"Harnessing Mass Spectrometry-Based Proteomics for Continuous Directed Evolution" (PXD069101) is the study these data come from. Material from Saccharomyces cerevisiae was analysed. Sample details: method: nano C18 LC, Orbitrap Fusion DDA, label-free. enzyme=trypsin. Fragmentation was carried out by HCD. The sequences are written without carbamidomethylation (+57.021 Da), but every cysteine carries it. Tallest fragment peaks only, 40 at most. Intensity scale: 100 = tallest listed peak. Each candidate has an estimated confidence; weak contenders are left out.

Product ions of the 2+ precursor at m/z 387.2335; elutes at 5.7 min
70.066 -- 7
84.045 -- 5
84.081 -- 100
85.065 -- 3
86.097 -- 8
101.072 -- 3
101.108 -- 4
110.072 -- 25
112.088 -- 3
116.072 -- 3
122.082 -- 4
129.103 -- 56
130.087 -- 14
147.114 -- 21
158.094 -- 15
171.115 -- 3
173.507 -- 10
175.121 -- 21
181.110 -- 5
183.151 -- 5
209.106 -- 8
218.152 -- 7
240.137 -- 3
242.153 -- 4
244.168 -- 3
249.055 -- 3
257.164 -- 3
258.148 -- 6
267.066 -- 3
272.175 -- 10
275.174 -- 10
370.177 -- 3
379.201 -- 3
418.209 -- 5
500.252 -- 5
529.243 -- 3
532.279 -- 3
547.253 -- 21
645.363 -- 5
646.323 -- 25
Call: KAANIEK (confidence 40%) / KAADAGLK (confidence 20%) / another sequence or form (confidence 40%)
Different peptides fit this precursor.
Peaks accounted for for the leading candidate:
ion	m/z
y1	147.114
y6	645.363
y1-H2O	129.103
y1-NH3	130.087
y2-H2O	258.148
a1	101.108
imm E-H2O	84.045
imm K-NH3	84.081
imm L/I	86.097